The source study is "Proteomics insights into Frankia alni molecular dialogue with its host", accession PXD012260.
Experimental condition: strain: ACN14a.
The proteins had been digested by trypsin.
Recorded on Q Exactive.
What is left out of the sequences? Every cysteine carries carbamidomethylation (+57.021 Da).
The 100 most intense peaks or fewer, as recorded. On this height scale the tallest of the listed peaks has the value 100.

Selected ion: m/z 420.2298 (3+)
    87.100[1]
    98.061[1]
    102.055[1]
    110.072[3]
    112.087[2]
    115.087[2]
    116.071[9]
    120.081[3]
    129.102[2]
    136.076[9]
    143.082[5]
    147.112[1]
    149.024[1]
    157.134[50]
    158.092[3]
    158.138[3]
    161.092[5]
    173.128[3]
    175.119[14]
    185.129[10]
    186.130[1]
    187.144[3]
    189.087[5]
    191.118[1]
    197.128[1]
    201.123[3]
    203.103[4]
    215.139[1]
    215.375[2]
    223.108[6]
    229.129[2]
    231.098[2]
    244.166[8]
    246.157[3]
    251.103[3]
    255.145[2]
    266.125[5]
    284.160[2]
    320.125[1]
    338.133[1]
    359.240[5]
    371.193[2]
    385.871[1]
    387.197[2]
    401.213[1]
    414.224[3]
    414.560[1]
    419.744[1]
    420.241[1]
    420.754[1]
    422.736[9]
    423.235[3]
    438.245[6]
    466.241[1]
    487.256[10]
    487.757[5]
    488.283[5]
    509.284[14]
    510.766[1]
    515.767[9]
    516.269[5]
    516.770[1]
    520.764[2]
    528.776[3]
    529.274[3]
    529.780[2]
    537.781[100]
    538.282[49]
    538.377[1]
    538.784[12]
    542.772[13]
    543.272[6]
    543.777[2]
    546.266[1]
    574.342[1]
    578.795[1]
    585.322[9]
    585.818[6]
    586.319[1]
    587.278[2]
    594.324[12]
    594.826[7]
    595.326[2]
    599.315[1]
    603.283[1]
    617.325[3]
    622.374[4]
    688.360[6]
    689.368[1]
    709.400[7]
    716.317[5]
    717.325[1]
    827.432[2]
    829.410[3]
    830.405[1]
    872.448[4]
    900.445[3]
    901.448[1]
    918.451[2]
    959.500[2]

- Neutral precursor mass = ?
  The m/z less the proton mass (1.00728), all multiplied by 3, is 1257.668 Da.

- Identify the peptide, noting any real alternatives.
  - ALTERAEELAR (0.99)

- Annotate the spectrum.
  * 102.055 = immonium E
* 112.087 = immonium R-NH3
* 157.134 = a2
* 158.092 = y1-NH3
* 158.138 = a2 iso1
* 175.119 = y1
* 185.129 = b2
* 186.130 = b2 iso1
* 187.144 = LT-CO internal
* 197.128 = LT-H2O internal
* 203.103 = TE-CO internal
* 215.139 = LT internal
* 229.129 = y2-NH3
* 231.098 = TE internal
* 246.157 = y2
* 359.240 = y3
* 387.197 = TER internal
* 414.224 = prec-H2O³⁺
* 414.560 = prec-H2O³⁺ iso1
* 422.736 = y7²⁺
* 423.235 = y7²⁺ iso1
* 487.256 = y8²⁺
* 487.757 = y8²⁺ iso1
* 488.283 = y4
* 528.776 = y9-H2O²⁺
* 529.274 = y9-H2O²⁺ iso1
* 529.780 = y9-H2O²⁺ iso2
* 537.781 = y9²⁺
* 538.282 = y9²⁺ iso1
* 538.784 = y9²⁺ iso2
* 585.322 = y10-H2O²⁺
* 585.818 = y10-H2O²⁺ iso1
* 586.319 = y10-H2O²⁺ iso2
* 594.324 = y10²⁺
* 594.826 = y10²⁺ iso1
* 595.326 = y10²⁺ iso2
* 599.315 = y5-H2O
* 617.325 = y5
* 688.360 = y6
* 689.368 = y6 iso1
* 827.432 = y7-NH3
* 872.448 = a8
* 900.445 = b8
* 901.448 = b8 iso1
Probably co-isolated: STLSYSIAGHPK (3+), giving y1 147.112, b2 189.087, y2 244.166, y4 438.245, y5 509.284, y7 709.400, y9 959.500